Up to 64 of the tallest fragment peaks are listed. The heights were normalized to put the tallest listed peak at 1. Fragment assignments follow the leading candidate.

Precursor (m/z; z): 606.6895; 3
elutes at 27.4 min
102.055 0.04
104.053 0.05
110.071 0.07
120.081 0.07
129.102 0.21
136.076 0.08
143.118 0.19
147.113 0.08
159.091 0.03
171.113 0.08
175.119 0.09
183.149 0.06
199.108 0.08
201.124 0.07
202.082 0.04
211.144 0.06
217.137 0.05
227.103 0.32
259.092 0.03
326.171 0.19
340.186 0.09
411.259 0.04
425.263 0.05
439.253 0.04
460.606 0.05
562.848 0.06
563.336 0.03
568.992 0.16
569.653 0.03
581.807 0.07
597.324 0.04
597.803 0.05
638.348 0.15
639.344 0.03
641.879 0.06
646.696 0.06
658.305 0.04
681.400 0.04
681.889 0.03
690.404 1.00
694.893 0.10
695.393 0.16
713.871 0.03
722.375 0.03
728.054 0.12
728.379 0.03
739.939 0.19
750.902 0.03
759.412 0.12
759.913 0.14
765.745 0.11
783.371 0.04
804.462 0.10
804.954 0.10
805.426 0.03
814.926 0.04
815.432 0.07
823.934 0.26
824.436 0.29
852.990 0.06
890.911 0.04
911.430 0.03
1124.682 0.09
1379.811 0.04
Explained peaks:
immonium E: 102.055
y1-H2O: 129.102
y1: 147.113
a2: 183.149
b2: 211.144
int(PEV): 326.171
b3: 340.186
a4: 411.259
b4: 439.253
y11²⁺: 562.848
y17³⁺: 568.992
y13²⁺: 641.879
y14-H2O²⁺: 681.400
y14-NH3²⁺: 681.889
y14²⁺: 690.404
y15²⁺: 739.939
y16²⁺: 804.462
y17²⁺: 852.990
y11: 1124.682
y14: 1379.811
Candidates, best first:
- IPEVPSAPALRPVSGSIK, 90%
Formula: C82H140N22O24
Error: +3.1 ppm
Matched intensity: 42%
Backbone bonds with an ion: 7 of 17
Protein: Uncharacterized protein (Amuc_0433, B2UNF9)
Taxon: Akkermansia muciniphila
Neutral mass: 1817.047 Da

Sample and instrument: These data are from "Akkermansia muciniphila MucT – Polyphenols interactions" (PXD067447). The biological source of the sample is Akkermansia muciniphila ATCC BAA-835. For digestion, trypsin was used. Instrument and fragmentation method: Orbitrap Exploris 480, HCD.